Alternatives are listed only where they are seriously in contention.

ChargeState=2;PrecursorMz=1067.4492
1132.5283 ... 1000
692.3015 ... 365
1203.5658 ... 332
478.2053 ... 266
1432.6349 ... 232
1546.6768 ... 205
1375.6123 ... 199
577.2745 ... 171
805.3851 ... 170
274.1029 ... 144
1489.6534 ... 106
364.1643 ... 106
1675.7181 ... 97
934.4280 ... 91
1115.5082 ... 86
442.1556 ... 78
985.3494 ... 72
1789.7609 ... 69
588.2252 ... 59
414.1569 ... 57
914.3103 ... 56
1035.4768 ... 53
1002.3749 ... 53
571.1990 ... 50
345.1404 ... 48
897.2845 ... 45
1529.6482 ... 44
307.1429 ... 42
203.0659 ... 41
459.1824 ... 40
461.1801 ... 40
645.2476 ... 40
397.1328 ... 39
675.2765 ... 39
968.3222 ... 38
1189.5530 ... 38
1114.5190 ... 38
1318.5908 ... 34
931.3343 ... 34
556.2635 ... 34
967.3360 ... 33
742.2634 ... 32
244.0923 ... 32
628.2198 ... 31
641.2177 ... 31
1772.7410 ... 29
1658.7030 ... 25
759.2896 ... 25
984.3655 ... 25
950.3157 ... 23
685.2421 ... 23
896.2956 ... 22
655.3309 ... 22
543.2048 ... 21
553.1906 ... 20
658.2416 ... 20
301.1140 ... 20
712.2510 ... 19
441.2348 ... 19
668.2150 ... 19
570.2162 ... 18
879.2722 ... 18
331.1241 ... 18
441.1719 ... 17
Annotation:
b2: 203.07
internal NE: 244.09
b3: 274.10
internal ENG: 301.11
y2: 307.14
b4: 345.14
y3: 364.16
b5-H2O: 441.17
internal PTEI: 441.23
b5-NH3: 442.16
b5: 459.18
y4-NH3: 461.18
y4: 478.21
internal PTEID: 556.26
b6-H2O: 570.22
b6-NH3: 571.20
y5: 577.27
b6: 588.23
internal PTEIDV: 655.33
y6-NH3: 675.28
b7-NH3: 685.24
y6: 692.30
b8-NH3: 742.26
b8: 759.29
y7: 805.39
b9-NH3: 914.31
b9: 931.33
y8: 934.43
b10-H2O: 984.37
b10-NH3: 985.35
b10: 1002.37
y9: 1035.48
y10-H2O: 1114.52
y10-NH3: 1115.51
y10: 1132.53
y11: 1203.57
y12: 1375.61
y13: 1432.63
y14-NH3: 1529.65
y14: 1546.68
y15-NH3: 1658.70
y15: 1675.72
y16-NH3: 1772.74
y16: 1789.76
Ranked matches:
#1 SDAANENGD(+57.02)APTEIDVNGC(+57.02)K (75%)

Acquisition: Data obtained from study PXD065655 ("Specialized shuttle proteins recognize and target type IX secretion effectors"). Material from Flavobacterium johnsoniae was analysed. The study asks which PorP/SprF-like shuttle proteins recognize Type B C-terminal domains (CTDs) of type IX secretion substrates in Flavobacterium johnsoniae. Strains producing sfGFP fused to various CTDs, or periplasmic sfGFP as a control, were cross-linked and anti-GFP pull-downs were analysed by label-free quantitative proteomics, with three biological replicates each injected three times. Recorded for this sample: strain: CJ1827 (streptomycin-resistant derivative of ATCC 17061); material: cell lysate; medium: Casitone Yeast Extract (CYE); extract: anti-GFP co-immunoprecipitation after DSSO cross-linking. Proteolysis: trypsin. Instrument = Q Exactive Plus. The software merged each recognised isotope cluster into one peak at charge 1.